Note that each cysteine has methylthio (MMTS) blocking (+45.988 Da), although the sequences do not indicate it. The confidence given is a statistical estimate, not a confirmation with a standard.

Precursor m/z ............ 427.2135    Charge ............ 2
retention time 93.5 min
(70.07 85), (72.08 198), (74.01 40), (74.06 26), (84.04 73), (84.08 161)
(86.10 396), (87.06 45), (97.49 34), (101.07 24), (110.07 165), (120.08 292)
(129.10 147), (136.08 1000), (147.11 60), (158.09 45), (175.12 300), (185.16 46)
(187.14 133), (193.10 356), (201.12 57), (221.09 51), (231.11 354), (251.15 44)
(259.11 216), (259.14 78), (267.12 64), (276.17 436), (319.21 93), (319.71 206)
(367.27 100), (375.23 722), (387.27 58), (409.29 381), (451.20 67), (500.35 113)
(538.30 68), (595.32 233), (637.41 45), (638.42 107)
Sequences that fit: {"[Gln->pyro-Glu]-QFGYVTR": "99%"}
Modifications: cyclisation to pyroglutamate on the N-terminus | Precursor error: -0.7 ppm | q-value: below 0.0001 | Protein match: Lysine-specific permease (LYP1, P32487) | Protein's organism: Saccharomyces cerevisiae | Observed mass: 852.412 Da
Ion assignments:
* 72.08 = immonium V
* 74.06 = immonium T
* 84.04 = a1
* 101.07 = immonium Q
* 120.08 = immonium F
* 136.08 = immonium Y
* 158.09 = y1-NH3
* 175.12 = y1
* 193.10 = int(GY-CO)
* 201.12 = int(VT)
* 221.09 = int(GY)
* 231.11 = a2
* 259.11 = b2
* 259.14 = y2-NH3
* 276.17 = y2
* 375.23 = y3
* 538.30 = y4
* 595.32 = y5

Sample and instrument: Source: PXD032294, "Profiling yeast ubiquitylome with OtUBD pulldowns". Species: Saccharomyces cerevisiae. The sample: material: whole cell lysate, affinity pulldown eluate; medium: YPD; time: mid-exponential phase. Cleavage enzyme: trypsin. The measurements were made on Q Exactive.